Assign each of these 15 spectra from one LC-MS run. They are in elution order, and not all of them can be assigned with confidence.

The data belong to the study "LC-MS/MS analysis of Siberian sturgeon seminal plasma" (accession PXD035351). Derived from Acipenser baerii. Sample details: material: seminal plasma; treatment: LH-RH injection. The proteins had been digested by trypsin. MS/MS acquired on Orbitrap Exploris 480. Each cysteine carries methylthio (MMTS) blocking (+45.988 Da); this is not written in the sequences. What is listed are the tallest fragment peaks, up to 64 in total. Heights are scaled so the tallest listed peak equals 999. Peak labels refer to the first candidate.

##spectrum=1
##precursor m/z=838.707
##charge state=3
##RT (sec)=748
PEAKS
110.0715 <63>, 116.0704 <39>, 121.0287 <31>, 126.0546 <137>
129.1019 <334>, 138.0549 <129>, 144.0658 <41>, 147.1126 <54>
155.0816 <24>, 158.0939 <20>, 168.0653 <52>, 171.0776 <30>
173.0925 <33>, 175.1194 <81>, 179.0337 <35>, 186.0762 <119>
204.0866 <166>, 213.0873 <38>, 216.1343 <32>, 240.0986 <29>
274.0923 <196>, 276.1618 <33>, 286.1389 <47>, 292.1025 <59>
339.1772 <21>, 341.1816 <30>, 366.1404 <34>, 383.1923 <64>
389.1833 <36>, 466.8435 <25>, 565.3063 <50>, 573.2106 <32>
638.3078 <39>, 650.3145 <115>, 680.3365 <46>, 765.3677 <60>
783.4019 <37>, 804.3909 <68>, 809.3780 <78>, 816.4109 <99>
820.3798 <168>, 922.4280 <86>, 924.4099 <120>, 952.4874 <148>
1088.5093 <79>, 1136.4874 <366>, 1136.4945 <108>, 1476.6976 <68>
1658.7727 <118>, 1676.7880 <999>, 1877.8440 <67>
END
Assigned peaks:
175.1194  y1
565.3063  y4
680.3365  y5
809.3780  y6
924.4099  y7
1136.4874  y9
1877.8440  y16
389.1833  b3
765.3677  b6
383.1923  b6++
158.0939  y1-NH3
Assignment: MKETM[+15.9949]KPSVENSPDDEDNLYR (moderate, 75%) / M[+15.9949]KETMKPSVENSPDDEDNLYR (very weak, 15%)
Localization is not certain.

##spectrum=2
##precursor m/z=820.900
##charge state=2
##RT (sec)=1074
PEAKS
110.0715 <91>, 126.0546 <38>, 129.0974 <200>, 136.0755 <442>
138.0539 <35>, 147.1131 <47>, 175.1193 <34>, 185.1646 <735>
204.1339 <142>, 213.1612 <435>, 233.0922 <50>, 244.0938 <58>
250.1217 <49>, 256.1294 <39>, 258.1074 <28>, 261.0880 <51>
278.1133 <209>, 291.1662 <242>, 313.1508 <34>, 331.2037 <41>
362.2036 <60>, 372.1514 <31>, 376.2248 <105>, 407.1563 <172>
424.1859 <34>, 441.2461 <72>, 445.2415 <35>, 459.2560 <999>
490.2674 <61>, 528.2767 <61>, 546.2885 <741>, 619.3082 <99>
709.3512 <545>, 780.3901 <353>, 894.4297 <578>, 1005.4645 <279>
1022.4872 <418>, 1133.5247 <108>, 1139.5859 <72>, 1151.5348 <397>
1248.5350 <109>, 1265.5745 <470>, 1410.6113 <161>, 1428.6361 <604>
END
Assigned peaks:
147.1131  y1
204.1339  y2
291.1662  y3
362.2036  y4
459.2560  y5
546.2885  y6
709.3512  y7
780.3901  y8
894.4297  y9
1022.4872  y10
1151.5348  y11
1265.5745  y12
1428.6361  y13
213.1612  b2
376.2248  b3
490.2674  b4
619.3082  b5
441.2461  y5-H2O
528.2767  y6-H2O
1005.4645  y10-NH3
1133.5247  y11-H2O
1248.5350  y12-NH3
185.1646  a2
244.0938  internal NE
256.1294  internal SPA
258.1074  internal EQ
278.1133  internal YN
313.1508  internal PASG
372.1514  internal NEQ
407.1563  internal YNE
136.0755  immonium Y
Assignment: VIYNEQNAYSPASGK (very strong, 99%)
Theoretical neutral mass: 1639.7842 Da

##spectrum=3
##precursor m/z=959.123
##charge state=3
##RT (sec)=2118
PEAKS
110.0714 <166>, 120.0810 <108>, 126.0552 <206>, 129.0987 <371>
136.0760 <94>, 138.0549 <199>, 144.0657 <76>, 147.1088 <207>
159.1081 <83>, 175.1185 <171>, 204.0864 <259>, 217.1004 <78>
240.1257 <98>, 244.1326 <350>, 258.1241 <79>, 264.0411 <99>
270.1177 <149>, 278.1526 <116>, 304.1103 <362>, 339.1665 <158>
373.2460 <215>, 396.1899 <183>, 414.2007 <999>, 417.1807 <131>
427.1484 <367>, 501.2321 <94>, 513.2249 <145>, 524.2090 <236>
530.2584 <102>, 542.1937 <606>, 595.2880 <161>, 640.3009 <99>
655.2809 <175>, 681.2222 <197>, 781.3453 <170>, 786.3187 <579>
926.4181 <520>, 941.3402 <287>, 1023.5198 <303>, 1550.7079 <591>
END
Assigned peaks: -
Assignment: unidentified

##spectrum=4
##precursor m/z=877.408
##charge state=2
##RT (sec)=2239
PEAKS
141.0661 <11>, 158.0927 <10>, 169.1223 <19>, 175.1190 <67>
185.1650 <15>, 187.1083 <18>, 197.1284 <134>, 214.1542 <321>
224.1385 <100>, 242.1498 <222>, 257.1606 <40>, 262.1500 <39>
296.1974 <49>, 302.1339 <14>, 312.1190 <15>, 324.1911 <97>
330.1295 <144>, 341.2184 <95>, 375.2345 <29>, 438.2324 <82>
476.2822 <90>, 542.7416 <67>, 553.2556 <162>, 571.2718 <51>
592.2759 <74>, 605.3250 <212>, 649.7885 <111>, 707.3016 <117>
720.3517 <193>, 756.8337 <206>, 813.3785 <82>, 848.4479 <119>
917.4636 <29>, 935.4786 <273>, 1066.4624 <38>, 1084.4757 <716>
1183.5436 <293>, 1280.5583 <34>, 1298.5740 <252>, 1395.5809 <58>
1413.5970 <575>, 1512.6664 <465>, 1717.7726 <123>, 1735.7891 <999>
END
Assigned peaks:
175.1190  y1
262.1500  y2
375.2345  y3
476.2822  y4
605.3250  y5
720.3517  y6
848.4479  y7
935.4786  y8
1084.4757  y9
542.7416  y9++
1183.5436  y10
592.2759  y10++
1298.5740  y11
649.7885  y11++
1413.5970  y12
707.3016  y12++
1512.6664  y13
756.8337  y13++
813.3785  y14++
242.1498  b2
341.2184  b3
571.2718  b5
158.0927  y1-NH3
917.4636  y8-H2O
1066.4624  y9-H2O
1280.5583  y11-H2O
1395.5809  y12-H2O
224.1385  b2-H2O
324.1911  b3-NH3
438.2324  b4-H2O
553.2556  b5-H2O
214.1542  a2
330.1295  internal VDD
Assignment: QLVDDVCSKDETLSR (very strong, 99%)
Theoretical neutral mass: 1752.8022 Da

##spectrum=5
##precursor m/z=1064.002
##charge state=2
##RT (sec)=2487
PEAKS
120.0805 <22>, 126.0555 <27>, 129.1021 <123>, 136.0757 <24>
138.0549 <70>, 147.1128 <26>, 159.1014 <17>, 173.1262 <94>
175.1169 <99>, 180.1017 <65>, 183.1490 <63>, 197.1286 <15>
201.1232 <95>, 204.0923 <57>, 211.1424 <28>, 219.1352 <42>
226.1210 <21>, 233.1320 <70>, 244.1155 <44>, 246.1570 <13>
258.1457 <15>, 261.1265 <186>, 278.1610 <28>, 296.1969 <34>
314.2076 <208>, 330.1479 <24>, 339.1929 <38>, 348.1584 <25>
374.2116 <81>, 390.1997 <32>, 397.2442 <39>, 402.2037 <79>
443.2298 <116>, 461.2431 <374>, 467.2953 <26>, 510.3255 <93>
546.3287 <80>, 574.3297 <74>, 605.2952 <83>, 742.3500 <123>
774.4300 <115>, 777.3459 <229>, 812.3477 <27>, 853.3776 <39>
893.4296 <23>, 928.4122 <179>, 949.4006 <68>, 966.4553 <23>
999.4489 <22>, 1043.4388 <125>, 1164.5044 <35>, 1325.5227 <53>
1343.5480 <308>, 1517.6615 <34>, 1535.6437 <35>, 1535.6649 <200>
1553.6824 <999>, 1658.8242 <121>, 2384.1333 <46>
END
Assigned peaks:
147.1128  y1
390.1997  y3
605.2952  y5
742.3500  y6
928.4122  y8
1043.4388  y9
1343.5480  y13
1553.6824  y15
777.3459  y15++
201.1232  b2
314.2076  b3
461.2431  b4
574.3297  b5
129.1021  y1-H2O
258.1457  y2-H2O
853.3776  y7-H2O
1535.6649  y15-H2O
296.1969  b3-H2O
397.2442  b4-CH4SO
443.2298  b4-H2O
510.3255  b5-CH4SO
173.1262  a2
546.3287  a5
183.1490  internal LP-CO
211.1424  internal LP
233.1320  internal IM[+15.9949]-CO
261.1265  internal IM[+15.9949]
374.2116  internal IIM[+15.9949]
Assignment: SIIM[+15.9949]LPIGGADDGEHSQNEK (very strong, 99%)
Theoretical neutral mass: 2125.9950 Da

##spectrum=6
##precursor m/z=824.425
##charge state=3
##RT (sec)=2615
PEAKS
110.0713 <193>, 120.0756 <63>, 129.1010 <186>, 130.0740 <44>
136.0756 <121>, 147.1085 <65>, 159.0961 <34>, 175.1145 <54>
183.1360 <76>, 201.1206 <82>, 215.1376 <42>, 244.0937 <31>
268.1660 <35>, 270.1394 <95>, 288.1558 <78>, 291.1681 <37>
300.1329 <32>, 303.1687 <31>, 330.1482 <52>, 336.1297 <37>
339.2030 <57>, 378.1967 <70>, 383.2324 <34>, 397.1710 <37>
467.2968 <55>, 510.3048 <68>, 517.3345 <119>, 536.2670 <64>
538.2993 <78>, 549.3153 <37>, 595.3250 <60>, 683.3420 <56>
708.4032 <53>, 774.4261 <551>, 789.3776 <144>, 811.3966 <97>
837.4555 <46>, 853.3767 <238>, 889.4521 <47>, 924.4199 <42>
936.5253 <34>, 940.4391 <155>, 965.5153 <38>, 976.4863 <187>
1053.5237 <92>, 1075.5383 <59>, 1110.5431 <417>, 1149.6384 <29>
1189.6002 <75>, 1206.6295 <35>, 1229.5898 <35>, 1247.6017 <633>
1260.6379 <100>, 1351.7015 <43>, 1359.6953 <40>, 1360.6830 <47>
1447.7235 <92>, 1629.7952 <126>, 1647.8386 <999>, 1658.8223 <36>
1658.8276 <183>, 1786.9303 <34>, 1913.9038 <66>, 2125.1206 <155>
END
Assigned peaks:
549.3153  y5
774.4261  y7
889.4521  y8
976.4863  y9
1075.5383  y10
1360.6830  y13
201.1206  b2
Assignment: VTMPISAKPWVADVSDPQFVAGR (strong, 90%)
Theoretical neutral mass: 2470.2679 Da

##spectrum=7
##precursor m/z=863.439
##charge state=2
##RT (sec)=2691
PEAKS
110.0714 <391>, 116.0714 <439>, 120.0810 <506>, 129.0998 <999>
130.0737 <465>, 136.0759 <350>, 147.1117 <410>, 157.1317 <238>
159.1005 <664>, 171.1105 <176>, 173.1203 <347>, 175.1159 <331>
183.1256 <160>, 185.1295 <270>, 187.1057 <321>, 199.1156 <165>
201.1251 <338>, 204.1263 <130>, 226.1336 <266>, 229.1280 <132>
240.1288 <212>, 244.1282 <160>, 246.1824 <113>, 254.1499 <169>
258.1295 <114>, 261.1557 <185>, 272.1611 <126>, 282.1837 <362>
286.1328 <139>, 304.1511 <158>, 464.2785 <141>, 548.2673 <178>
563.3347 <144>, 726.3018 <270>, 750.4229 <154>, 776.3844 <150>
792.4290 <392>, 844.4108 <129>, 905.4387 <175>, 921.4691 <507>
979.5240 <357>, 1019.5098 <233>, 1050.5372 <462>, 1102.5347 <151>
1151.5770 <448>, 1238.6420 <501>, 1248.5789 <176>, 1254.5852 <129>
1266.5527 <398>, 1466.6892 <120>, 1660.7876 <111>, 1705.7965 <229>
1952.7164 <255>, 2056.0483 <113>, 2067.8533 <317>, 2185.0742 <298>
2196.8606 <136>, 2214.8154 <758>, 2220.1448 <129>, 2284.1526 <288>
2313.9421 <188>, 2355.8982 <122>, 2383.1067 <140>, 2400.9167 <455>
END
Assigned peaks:
175.1159  y1
750.4229  y6
979.5240  y8
1050.5372  y9
1238.6420  y11
201.1251  b2
136.0759  immonium Y
Assignment: ISESASTATQYAVELR (strong, 90%)
Theoretical neutral mass: 1724.8581 Da

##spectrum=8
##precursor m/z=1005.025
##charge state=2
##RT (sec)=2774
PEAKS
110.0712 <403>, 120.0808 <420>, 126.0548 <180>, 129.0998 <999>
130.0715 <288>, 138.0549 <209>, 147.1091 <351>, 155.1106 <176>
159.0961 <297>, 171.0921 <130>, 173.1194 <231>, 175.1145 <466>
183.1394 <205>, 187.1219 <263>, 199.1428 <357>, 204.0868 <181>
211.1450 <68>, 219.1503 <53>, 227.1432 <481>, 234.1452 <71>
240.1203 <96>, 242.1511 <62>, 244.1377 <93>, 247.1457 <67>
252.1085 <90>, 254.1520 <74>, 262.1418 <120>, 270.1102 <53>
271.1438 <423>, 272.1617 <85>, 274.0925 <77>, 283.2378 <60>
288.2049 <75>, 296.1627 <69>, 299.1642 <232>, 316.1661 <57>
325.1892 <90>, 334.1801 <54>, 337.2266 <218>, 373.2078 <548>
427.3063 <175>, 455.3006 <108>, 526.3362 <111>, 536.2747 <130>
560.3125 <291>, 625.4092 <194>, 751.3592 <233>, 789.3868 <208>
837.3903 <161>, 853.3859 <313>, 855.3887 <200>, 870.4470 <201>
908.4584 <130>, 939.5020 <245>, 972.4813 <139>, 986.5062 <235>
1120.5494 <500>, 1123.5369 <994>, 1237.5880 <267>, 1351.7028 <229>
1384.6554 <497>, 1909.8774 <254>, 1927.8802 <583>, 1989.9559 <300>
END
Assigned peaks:
373.2078  y3
536.2747  y4
751.3592  y7
1123.5369  y10
1237.5880  y11
1384.6554  y12
455.3006  b4
526.3362  b5
625.4092  b6
211.1450  b2-NH3
325.1892  b3-NH3
427.3063  a4
120.0808  immonium F
Assignment: KVNIAVFNPQFGASYPEK (strong, 90%)
Theoretical neutral mass: 2008.0418 Da

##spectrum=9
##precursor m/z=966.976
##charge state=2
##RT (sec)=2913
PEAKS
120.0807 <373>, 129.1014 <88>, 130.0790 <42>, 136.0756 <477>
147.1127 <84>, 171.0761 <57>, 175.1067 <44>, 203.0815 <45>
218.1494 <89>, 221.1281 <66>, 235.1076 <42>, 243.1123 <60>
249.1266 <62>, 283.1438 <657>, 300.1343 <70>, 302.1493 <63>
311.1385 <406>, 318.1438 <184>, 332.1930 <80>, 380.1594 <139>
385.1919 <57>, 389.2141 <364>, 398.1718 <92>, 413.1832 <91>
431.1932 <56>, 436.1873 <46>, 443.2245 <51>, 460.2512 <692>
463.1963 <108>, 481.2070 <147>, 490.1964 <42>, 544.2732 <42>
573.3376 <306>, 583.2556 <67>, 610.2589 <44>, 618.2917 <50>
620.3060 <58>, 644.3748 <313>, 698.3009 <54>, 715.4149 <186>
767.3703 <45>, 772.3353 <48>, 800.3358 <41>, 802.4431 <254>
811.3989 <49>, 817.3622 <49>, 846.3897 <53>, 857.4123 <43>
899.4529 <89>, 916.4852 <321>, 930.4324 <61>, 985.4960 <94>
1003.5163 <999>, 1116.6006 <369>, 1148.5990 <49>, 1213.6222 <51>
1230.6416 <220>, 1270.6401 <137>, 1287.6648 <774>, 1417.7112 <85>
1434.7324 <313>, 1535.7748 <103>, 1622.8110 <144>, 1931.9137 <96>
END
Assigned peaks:
147.1127  y1
1116.6006  y12
1230.6416  y13
1287.6648  y14
1434.7324  y15
1535.7748  y16
1622.8110  y17
311.1385  b2
398.1718  b3
129.1014  y1-H2O
1213.6222  y13-NH3
1270.6401  y14-NH3
1417.7112  y15-NH3
380.1594  b3-H2O
481.2070  b4-H2O
283.1438  a2
235.1076  internal FS
120.0807  immonium F
136.0756  immonium Y
Assignment: YFSTFGNVSNAAAIAGNTK (weak, 50%) / YFTSFGNVSNAAAIAGNTK (very weak, 25%)
These differ by one swap of neighbours.

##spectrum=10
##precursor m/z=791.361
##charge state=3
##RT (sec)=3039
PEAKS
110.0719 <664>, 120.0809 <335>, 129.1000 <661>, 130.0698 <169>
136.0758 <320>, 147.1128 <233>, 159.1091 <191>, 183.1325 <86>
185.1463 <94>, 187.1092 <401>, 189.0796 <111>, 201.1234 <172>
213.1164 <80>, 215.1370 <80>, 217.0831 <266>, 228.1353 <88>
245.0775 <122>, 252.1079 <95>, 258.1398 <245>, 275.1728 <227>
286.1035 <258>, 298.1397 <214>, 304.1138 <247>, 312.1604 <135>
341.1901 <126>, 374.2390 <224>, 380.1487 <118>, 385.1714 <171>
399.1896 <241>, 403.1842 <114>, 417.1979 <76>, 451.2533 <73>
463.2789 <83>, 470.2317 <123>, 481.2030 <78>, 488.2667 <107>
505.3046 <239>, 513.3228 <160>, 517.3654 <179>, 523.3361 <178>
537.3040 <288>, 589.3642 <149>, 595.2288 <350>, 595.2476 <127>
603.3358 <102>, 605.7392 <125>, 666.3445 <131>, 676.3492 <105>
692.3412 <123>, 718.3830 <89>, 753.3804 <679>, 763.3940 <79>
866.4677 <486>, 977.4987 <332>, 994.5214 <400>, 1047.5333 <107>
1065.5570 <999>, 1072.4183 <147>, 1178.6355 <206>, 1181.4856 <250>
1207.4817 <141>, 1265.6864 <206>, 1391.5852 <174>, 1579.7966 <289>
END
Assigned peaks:
147.1128  y1
505.3046  y4
385.1714  y6++
252.1079  b5++
1391.5852  b13
110.0719  immonium H
136.0758  immonium Y
Assignment: KDGSDYHSIGAMEVICDRTTK (weak, 45%)
Looks chimeric with: VSESLAQLSEYVQK (2+), giving b2 187.1092, y2 275.1728, y3 374.2390, b4 403.1842, y4 537.3040, y5 666.3445, y6 753.3804, y8 994.5214, y9 1065.5570, y10 1178.6355

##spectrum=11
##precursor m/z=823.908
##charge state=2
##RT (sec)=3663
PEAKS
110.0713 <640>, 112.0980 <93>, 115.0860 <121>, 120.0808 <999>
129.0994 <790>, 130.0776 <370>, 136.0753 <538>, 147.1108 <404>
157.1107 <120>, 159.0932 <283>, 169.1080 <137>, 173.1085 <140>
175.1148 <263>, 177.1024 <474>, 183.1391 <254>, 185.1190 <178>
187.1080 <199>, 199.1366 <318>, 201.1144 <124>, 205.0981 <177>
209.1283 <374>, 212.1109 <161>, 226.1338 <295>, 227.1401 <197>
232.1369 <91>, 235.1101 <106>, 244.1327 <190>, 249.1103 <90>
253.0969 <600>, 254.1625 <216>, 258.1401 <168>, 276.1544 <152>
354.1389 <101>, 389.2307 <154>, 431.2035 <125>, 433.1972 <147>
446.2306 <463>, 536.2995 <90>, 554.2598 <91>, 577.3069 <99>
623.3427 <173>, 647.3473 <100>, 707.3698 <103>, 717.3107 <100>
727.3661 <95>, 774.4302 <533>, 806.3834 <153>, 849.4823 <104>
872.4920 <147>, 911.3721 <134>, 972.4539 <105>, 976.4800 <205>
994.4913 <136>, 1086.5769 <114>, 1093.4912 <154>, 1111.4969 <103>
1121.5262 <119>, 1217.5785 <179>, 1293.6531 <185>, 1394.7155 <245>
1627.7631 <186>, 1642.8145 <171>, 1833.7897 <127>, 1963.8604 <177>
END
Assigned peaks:
147.1108  y1
276.1544  y2
536.2995  y4
623.3427  y5
1293.6531  y11
647.3473  y11++
1394.7155  y12
253.0969  b2
354.1389  b3
911.3721  b8
1111.4969  b10
258.1401  y2-H2O
1093.4912  b10-H2O
110.0713  immonium H
120.0808  immonium F
Assignment: DHTSNQDLLSFLEK (very strong, 99%)
Theoretical neutral mass: 1645.7948 Da

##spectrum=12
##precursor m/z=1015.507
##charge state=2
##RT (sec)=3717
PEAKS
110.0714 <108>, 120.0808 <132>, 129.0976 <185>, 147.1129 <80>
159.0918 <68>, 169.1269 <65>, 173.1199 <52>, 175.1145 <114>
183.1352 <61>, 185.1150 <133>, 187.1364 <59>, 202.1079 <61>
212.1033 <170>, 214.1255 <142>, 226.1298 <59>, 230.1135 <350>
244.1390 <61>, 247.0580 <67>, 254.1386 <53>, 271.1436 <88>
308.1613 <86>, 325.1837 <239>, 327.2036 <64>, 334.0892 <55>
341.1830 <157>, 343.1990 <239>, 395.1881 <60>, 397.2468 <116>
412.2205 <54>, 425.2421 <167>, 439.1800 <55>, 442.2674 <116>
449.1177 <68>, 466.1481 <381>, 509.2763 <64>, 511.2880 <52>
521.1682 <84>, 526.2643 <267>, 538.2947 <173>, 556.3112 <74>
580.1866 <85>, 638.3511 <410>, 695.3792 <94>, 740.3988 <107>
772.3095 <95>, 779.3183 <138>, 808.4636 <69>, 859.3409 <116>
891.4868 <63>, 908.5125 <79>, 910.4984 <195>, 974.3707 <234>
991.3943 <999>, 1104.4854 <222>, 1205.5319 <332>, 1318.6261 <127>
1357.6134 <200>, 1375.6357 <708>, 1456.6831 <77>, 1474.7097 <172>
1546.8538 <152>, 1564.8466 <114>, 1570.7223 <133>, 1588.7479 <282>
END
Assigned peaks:
466.1481  y4
580.1866  y5
779.3183  y7
991.3943  y9
1104.4854  y10
1205.5319  y11
1318.6261  y12
1375.6357  y13
1474.7097  y14
1588.7479  y15
230.1135  b2
343.1990  b3
442.2674  b4
556.3112  b5
449.1177  y4-NH3
974.3707  y9-NH3
1357.6134  y13-H2O
1456.6831  y14-H2O
212.1033  b2-H2O
325.1837  b3-H2O
425.2421  b4-NH3
538.2947  b5-H2O
638.3511  b6-NH3
695.3792  b7-NH3
808.4636  b8-NH3
908.5125  b9-H2O
1546.8538  b15-H2O
247.0580  internal PC
327.2036  internal LVN
334.0892  internal PCS
341.1830  internal PDK
412.2205  internal PDKA
526.2643  internal PDKAN
Assignment: QTLVNVGLTLPDKANPCSN (very strong, 99%)
Theoretical neutral mass: 2028.9972 Da

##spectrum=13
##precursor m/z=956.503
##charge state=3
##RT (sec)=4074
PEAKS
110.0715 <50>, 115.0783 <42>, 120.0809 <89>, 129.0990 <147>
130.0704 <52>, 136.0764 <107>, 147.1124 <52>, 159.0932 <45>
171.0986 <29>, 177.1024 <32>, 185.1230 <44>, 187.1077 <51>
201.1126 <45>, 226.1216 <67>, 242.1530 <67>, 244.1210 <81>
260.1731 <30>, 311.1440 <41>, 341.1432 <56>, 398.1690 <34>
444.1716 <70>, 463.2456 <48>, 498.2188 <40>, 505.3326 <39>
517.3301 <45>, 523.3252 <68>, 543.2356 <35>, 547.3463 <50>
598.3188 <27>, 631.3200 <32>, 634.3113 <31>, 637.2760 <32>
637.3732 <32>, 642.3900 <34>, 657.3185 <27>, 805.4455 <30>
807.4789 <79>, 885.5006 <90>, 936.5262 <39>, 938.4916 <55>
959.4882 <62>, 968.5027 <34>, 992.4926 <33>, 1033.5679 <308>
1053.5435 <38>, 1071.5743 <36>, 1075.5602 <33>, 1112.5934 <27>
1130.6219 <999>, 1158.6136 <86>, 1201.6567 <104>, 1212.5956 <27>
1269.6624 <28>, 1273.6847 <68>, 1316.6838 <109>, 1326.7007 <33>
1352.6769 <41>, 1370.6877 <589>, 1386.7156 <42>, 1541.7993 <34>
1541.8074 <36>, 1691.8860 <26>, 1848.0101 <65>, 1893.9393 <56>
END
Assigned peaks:
637.3732  y5
807.4789  y7
936.5262  y8
1033.5679  y9
1130.6219  y10
1201.6567  y11
1316.6838  y12
1541.7993  y15
642.3900  b6
805.4455  b7
968.5027  b8
1269.6624  b11
1326.7007  b12
1112.5934  y10-H2O
1370.6877  y13-NH3
341.1432  internal PGAD
120.0809  immonium F
136.0764  immonium Y
Assignment: AKEITVYYSITGPGADAPPEGLFTITR (strong, 90%)
Theoretical neutral mass: 2866.4753 Da

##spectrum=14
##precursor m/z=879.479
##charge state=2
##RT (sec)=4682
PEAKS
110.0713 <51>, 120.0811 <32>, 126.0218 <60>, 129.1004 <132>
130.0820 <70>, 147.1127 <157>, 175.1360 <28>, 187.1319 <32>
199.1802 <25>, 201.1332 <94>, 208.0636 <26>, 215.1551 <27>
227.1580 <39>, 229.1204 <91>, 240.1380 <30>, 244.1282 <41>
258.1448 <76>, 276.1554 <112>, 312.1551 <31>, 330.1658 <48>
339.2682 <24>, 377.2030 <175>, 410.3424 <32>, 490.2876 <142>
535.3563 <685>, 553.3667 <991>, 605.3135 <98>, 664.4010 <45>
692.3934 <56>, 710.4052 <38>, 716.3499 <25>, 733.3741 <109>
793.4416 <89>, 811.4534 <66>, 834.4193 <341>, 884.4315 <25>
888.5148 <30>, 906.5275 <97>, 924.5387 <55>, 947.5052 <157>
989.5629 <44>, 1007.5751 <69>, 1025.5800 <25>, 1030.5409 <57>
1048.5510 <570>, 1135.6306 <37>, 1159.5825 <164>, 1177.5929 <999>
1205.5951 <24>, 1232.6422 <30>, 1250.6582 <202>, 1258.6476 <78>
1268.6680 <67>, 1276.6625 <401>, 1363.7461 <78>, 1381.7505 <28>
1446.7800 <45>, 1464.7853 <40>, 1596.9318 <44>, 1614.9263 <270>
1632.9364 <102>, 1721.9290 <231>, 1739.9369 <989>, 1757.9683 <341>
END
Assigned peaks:
147.1127  y1
276.1554  y2
377.2030  y3
490.2876  y4
733.3741  y6
1025.5800  b9
1268.6680  b11
1381.7505  b12
258.1448  y2-H2O
716.3499  y6-NH3
1007.5751  b9-H2O
1250.6582  b11-H2O
1363.7461  b12-H2O
1464.7853  b13-H2O
Assignment: ELGKRQAEIENLTEK (strong, 90%)
Theoretical neutral mass: 1756.9319 Da

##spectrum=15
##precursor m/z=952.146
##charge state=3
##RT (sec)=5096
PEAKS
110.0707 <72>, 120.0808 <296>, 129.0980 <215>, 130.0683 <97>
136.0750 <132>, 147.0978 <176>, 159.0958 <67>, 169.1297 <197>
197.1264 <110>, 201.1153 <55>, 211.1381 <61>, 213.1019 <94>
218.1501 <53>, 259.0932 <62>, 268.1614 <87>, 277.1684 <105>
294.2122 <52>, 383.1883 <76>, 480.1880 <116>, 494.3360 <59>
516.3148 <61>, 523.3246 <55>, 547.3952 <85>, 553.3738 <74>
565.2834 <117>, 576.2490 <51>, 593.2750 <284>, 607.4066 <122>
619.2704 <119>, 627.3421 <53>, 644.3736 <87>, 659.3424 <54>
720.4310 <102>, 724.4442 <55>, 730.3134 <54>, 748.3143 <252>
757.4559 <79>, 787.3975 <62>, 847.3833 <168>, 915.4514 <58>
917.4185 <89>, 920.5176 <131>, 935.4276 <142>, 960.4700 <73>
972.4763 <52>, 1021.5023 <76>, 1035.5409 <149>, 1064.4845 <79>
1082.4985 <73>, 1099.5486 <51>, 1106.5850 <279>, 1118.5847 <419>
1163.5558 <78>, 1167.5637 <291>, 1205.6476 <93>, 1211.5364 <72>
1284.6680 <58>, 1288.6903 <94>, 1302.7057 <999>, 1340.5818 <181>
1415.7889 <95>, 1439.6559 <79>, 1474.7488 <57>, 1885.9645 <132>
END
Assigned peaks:
218.1501  y2
516.3148  y5
644.3736  y6
757.4559  y7
920.5176  y8
1035.5409  y9
1106.5850  y10
1205.6476  y11
1302.7057  y12
1415.7889  y13
480.1880  b4
593.2750  b5
935.4276  b9
1082.4985  b10
1211.5364  b11
1340.5818  b12
1439.6559  b13
627.3421  y6-NH3
576.2490  b5-NH3
917.4185  b9-H2O
1064.4845  b10-H2O
565.2834  a5
197.1264  internal PV
259.0932  internal EE
619.2704  internal PSASFE
659.3424  internal PVADYL
120.0808  immonium F
136.0750  immonium Y
Assignment: FGQM[+15.9949]IPSASFEEVLPVADYLQQGLAK (very strong, 99%)
Theoretical neutral mass: 2853.4259 Da